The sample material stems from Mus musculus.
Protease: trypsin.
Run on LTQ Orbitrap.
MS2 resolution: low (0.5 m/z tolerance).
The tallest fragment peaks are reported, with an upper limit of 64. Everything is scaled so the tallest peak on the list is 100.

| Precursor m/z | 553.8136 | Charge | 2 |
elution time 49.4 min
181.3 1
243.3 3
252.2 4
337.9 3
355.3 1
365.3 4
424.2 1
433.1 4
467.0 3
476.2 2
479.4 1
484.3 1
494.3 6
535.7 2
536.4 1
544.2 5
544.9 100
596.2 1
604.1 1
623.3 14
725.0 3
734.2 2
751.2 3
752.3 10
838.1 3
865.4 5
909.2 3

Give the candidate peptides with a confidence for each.
1. QLLEEELAR(+6.02) (prob. 0.99)

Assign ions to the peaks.
prec-H2O++ = 544.9, y5 = 623.3, y6 = 752.3, y4 = 494.3, y7 = 865.4, y3 = 365.3, y2 = 252.2, b4 = 484.3

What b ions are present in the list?
b4.

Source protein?
Plectin (Plec, Q9QXS1), residues 1875 to 1883.

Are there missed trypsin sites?
Missed cleavages: none.